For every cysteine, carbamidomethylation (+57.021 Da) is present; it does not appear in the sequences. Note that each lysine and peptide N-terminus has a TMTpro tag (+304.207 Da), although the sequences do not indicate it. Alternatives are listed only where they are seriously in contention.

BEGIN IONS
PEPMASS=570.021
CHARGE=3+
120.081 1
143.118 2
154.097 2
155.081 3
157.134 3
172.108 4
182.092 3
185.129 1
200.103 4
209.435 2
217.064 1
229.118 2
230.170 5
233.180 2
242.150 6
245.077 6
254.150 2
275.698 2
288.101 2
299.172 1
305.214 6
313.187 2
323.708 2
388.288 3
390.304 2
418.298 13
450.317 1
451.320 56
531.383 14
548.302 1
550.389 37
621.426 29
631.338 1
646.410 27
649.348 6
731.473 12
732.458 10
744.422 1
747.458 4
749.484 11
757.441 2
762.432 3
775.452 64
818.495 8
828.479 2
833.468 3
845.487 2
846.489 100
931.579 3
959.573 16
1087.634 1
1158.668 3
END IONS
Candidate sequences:
- LLEDAIQGLK (0.85)
- LLDEAIQGLK (0.10)
Two adjacent residues could be the other way round.
Matched intensity: 75%
Bond coverage: 7 of 9
Protein: Rho guanine nucleotide exchange factor 1 isoform X1 (ARHGEF1, A0A9F5MYF9)
Protein positions: 1084-1093
Taxon: Python bivittatus
Precursor neutral mass: 1707.041 Da
Residues whose order the peaks leave open: E3-D4, G8-L9
Annotation, assuming the first: 157.134: int AI-CO | 185.129: int AI | 242.150: int IQ | 245.077: int ED | 299.172: int IQG | 305.214: cleaved tag | 313.187: int AIQ | 390.304: a1+ | 418.298: b1+ | 451.320: y1+ | 531.383: b2+ | 621.426: y3+ | 731.473: y4-H2O+ | 732.458: y4-NH3+ | 747.458: a4+ | 749.484: y4+ | 757.441: b4-H2O+ | 775.452: b4+ | 818.495: a5+ | 828.479: b5-H2O+ | 846.489: b5+ | 931.579: a6+ | 959.573: b6+ | 1087.634: b7+

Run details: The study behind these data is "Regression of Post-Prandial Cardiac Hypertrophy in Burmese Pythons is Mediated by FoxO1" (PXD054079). Sample source (organism): Python bivittatus. Digested with trypsin. Data were collected on Q Exactive HF-X. The software merged each recognised isotope cluster into one peak at charge 1.